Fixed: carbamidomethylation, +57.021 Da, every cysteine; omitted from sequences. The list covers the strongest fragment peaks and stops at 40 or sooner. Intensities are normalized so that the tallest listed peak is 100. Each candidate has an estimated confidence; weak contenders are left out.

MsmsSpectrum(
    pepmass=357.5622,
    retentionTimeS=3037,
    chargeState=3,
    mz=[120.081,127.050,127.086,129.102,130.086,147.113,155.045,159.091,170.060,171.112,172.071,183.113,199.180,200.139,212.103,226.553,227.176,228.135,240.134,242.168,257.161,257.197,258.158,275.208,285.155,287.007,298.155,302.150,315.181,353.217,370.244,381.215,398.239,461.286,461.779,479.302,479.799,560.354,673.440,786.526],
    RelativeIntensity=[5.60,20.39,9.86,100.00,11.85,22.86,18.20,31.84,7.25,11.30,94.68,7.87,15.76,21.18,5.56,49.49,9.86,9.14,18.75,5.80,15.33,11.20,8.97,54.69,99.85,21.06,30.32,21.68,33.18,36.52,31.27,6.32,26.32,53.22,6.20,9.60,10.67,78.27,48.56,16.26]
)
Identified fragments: y1-H2O+ (129.102); y1-NH3+ (130.086); y1+ (147.113); W immonium (159.091); b2+ (171.112); GN internal (172.071); LI-CO internal (199.180); NL-CO internal (200.139); LI internal (227.176); NL internal (228.135); a3+ (257.161); y2-H2O+ (257.197); y2+ (275.208); b3+ (285.155); WK internal (315.181); a4+ (370.244); b4-NH3+ (381.215); b4+ (398.239); y3+ (461.286); y8++ (479.302); y8++ iso1 (479.799); y4+ (560.354); y5+ (673.440); y6+ (786.526)
Likeliest peptide: IGNLIVWKK
Chance of being right: 99%
Mods: none
Bonds covered: 8 of 8
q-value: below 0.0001
Protein's organism: Fervidobacterium pennivorans
Neutral mass: 1069.665 Da
Residues the ladder does not order: none

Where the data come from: Taxon: Fervidobacterium pennivorans DSM 9078. Sample conditions: strain: DSM 9078; genome: CP003260. The enzyme used for digestion was trypsin. The instrument in this experiment was Orbitrap Exploris 480.